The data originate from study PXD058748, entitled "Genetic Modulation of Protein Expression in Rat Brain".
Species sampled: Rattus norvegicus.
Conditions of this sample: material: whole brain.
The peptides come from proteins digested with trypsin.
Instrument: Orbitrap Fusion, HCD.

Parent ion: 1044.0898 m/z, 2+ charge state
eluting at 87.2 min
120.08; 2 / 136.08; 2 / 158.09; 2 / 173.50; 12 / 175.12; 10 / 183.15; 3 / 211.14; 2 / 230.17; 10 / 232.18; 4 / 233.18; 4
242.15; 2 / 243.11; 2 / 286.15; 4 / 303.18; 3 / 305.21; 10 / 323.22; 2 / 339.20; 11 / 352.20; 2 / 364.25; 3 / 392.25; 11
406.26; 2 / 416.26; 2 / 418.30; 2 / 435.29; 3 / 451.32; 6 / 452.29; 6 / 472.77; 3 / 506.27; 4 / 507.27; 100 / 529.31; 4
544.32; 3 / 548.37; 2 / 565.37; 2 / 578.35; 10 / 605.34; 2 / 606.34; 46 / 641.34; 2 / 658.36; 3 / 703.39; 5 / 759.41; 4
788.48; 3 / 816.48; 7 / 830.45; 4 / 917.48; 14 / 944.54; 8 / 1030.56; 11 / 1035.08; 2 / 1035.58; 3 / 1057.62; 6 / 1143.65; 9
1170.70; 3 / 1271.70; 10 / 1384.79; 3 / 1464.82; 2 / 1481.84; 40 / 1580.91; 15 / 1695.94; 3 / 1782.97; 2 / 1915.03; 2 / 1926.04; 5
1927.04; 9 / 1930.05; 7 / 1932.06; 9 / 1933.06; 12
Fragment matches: 158.09 (y1-NH3), 175.12 (y1), 183.15 (int PI-CO), 211.14 (int PI), 242.15 (int IQ), 243.11 (int NQ), 286.15 (y2-NH3), 303.18 (y2), 305.21 (cleaved tag), 339.20 (int PIQ), 364.25 (a1), 392.25 (b1), 416.26 (y3), 452.29 (int PIQL), 507.27 (b2), 544.32 (y4), 565.37 (int PIQLL), 578.35 (a3), 606.34 (b3), 641.34 (y5-NH3), 658.36 (y5), 703.39 (b4), 759.41 (y6), 788.48 (a5), 816.48 (b5), 830.45 (y7), 917.48 (y8), 944.54 (b6), 1030.56 (y9), 1035.08 (precursor-H2O++), 1035.58 (precursor-NH3++), 1057.62 (b7), 1143.65 (y10), 1170.70 (b8), 1271.70 (y11), 1384.79 (y12), 1464.82 (y13-NH3), 1481.84 (y13), 1580.91 (y14), 1695.94 (y15)
Peptide call: [TMTpro]-SDVPIQLLSATNQIQR, probability 0.99
PTMs: a TMTpro tag on the N-terminus
Precursor mass error: -2.7 ppm
Share of listed intensity explained: 78%
Cleavages seen: 15 of 15
Precursor neutral mass: 2086.165 Da
Residues whose order the peaks leave open: none